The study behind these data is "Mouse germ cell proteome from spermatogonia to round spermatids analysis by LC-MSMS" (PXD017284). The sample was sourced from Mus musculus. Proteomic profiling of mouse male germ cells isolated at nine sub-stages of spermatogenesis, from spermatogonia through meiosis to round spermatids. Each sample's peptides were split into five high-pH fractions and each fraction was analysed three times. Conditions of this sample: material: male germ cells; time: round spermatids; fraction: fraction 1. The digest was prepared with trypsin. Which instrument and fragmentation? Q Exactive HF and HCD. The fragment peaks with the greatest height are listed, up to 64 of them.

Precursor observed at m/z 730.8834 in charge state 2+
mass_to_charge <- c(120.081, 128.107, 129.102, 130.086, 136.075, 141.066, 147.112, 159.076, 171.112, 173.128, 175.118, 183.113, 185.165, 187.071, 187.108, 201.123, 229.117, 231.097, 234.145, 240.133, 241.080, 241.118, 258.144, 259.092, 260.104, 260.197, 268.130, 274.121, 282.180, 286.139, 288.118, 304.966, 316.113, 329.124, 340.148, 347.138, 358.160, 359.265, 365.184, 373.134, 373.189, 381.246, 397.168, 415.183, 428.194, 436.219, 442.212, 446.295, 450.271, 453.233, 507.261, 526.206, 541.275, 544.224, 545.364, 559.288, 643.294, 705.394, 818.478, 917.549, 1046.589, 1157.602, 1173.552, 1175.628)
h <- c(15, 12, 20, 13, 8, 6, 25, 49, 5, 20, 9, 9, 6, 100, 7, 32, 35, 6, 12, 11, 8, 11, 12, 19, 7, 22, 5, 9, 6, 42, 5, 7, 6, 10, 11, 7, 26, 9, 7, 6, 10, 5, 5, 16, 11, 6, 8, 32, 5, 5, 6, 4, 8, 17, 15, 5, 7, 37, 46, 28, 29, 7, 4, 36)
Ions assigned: 129.102 -> y1-H2O, 130.086 -> y1-NH3, 147.112 -> y1, 159.076 -> a2, 171.112 -> AV internal, 187.071 -> b2, 187.108 -> VS internal, 201.123 -> VE-CO internal, 229.117 -> VE internal, 231.097 -> EE-CO internal, 241.080 -> EE-H2O internal, 258.144 -> a3, 259.092 -> EE internal, 260.104 -> C[Carbamidomethyl]V internal, 260.197 -> y2, 268.130 -> b3-H2O, 274.121 -> LC[Carbamidomethyl] internal, 286.139 -> b3, 329.124 -> C[Carbamidomethyl]VS-H2O internal, 340.148 -> VEE-H2O internal, 347.138 -> C[Carbamidomethyl]VS internal, 358.160 -> VEE internal, 359.265 -> y3, 373.189 -> VLC[Carbamidomethyl] internal, 397.168 -> b4-H2O, 415.183 -> b4, 446.295 -> y4, 450.271 -> y8-H2O^2, 544.224 -> b5, 545.364 -> y5, 643.294 -> b6, 705.394 -> y6, 818.478 -> y7, 917.549 -> y8, 1046.589 -> y9, 1175.628 -> y10
Best match: DAVEEVLC[Carbamidomethyl]VSVLK
Probability correct: 0.99
Molecular formula: C63H109N15O22S
Monoisotopic mass: 1459.7592 Da
Precursor mass error: -4.8 ppm
Bond coverage: 11 of 12
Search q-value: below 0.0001
Organism: Mus musculus
Neutral mass: 1459.752 Da
Order taken from the database: D1-A2